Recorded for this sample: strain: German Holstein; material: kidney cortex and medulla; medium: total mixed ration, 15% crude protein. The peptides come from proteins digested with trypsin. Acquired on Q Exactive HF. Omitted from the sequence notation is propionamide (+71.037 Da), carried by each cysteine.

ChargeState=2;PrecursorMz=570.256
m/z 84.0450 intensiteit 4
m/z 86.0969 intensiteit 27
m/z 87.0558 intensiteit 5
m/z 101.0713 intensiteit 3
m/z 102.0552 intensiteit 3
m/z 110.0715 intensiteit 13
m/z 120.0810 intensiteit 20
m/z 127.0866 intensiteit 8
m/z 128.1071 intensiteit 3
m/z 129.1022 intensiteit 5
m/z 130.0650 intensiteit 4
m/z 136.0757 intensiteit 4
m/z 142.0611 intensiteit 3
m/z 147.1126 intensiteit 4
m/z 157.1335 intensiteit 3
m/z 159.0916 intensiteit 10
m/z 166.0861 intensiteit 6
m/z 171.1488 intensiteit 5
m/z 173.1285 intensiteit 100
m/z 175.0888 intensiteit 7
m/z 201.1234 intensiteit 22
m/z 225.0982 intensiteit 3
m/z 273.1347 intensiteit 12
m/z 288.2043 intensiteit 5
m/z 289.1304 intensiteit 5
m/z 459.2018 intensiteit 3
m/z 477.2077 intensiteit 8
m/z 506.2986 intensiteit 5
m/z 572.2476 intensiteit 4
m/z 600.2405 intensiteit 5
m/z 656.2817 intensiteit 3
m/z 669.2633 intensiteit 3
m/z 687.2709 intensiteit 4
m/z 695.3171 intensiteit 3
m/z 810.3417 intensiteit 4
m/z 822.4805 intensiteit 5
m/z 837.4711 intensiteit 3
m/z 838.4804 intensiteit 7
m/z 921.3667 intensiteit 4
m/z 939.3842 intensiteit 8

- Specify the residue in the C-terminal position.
  Phenylalanine, i.e. F.

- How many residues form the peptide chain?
  Residue count: 10.

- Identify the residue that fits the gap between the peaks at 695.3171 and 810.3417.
  The observed gap, 115.0246, agrees with the residue mass of aspartate (D), 115.0269.

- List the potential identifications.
  SIEDFAHSSF - secure, 99%

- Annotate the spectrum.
  166.0861	y1
477.2077	y4
695.3171	y6
810.3417	y7
939.3842	y8
201.1234	b2
459.2018	y4-H2O
921.3667	y8-H2O
173.1285	a2
225.0982	internal-HS
84.0450	immonium E-H2O
86.0969	immonium L/I
102.0552	immonium E
110.0715	immonium H
120.0810	immonium F